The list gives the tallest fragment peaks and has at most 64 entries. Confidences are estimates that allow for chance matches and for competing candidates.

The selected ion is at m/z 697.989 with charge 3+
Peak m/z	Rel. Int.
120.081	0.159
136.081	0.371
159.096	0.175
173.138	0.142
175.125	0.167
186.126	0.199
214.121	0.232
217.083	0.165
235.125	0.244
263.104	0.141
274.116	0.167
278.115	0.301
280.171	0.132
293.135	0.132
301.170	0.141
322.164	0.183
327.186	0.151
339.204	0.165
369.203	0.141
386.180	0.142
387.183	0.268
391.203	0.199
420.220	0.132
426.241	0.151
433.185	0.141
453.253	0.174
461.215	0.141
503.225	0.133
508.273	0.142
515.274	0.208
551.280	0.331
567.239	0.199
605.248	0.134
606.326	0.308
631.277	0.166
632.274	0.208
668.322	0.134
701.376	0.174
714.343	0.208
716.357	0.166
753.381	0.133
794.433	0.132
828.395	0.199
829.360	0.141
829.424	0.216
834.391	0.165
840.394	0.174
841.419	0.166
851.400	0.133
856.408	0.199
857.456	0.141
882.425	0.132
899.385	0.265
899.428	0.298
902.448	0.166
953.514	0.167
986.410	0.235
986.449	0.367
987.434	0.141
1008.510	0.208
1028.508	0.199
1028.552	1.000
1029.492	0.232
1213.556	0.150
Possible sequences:
#1 TDGTVEIYNLSANYFQEK [90%]
Molecular formula: C93H138N22O33; Theoretical neutral mass: 2090.9797 Da; Cleavages seen: 7 of 17; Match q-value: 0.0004; Taxon: Homo sapiens; Order not fixed by the main ion series: T1-D2, G3-I7, Y8-L10, F15-K18
Peak identities: y8 (986.449), y4 (551.280), y7 (899.428), y3-NH3 (387.183), y5 (714.343), y6 (828.395), b7 (716.357), b2 (217.083), immonium F (120.081)

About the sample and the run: The sample derives from Homo sapiens. Sample details: strain: induced pluripotent stem cell line 606A1, passage 46; material: cell lysate. Digestion enzyme: trypsin. Which instrument? TripleTOF 5600.